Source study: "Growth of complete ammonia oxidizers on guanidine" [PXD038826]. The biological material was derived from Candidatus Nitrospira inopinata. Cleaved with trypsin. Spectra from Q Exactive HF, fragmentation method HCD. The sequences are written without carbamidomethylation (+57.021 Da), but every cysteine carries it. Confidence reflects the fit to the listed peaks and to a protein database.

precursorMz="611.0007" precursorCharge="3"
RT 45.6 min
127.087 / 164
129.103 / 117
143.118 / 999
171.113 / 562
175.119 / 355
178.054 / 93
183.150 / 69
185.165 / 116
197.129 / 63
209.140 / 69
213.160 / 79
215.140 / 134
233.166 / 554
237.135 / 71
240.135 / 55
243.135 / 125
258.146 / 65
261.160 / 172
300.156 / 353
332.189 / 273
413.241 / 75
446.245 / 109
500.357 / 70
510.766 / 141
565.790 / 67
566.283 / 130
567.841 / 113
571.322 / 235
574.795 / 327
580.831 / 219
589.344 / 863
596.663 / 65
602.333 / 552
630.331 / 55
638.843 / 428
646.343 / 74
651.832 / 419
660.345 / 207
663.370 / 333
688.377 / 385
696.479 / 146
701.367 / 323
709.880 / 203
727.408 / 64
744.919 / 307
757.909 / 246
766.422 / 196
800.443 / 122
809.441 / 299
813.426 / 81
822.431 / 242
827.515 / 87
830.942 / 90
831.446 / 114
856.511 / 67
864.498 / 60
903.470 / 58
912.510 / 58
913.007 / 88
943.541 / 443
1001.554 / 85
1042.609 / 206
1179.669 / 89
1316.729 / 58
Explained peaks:
- y1, 175.12
- y5, 663.37
- y5++, 332.19
- y7++, 446.25
- y8++, 510.77
- y9++, 574.80
- y10++, 660.35
- y11++, 709.88
- y12++, 766.42
- y13++, 830.94
- b2, 171.11
- b3, 300.16
- b4, 413.24
- y5-NH3, 646.34
- y9-H2O++, 565.79
- y9-NH3++, 566.28
- y10-NH3++, 651.83
- y11-NH3++, 701.37
- y12-NH3++, 757.91
- y13-NH3++, 822.43
- a2, 143.12
- LV-CO internal, 185.17
- LV internal, 213.16
- LE-CO internal, 215.14
- LE internal, 243.14
- y13++ isotope, 831.45
Proposed sequence: GLELVK(+43.01)QELDQGRFR (confidence 85%)
Chemical formula: C79H131N25O25; Bonds covered: 9 of 14; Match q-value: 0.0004; Protein match: Argininosuccinate lyase (argH, A0A0S4KSE4); Location: 75-89; Protein's organism: Candidatus Nitrospira; Stretches of unproven order: G1-L2, L9-D10, Q11-F14